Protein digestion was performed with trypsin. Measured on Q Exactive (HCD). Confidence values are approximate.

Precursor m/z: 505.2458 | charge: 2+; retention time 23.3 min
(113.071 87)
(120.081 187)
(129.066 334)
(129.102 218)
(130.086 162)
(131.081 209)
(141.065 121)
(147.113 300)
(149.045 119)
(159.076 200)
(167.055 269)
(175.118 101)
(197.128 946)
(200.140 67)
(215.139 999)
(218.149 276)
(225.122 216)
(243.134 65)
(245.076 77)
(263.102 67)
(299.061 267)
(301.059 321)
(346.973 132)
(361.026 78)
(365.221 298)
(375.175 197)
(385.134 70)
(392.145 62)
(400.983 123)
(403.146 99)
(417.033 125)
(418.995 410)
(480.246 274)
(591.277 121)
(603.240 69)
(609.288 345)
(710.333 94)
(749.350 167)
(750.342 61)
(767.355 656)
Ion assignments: [(147.113, "y1 +K"), (218.149, "y2 +A"), (365.221, "y3 +F"), (480.246, "y4 +D"), (609.288, "y5 +E"), (710.333, "y6 +T"), (767.355, "y7 +G"), (243.134, "b2 +EI"), (129.102, "y1-H2O"), (130.086, "y1-NH3"), (200.140, "y2-H2O"), (591.277, "y5-H2O"), (749.350, "y7-H2O"), (375.175, "y7-H2O++"), (225.122, "b2-H2O"), (215.139, "a2"), (131.081, "internal GT-CO"), (141.065, "internal GT-H2O"), (159.076, "internal GT"), (245.076, "internal ED"), (263.102, "internal DF"), (392.145, "internal EDF"), (403.146, "internal GTED"), (120.081, "imm. F")]
Sequences that fit:
1) EIGTEDFAK (confident, 99%)
Theoretical neutral mass: 1008.4764 Da | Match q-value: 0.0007 | Observed mass: 1008.477 Da | Stretches of unproven order: E1-I2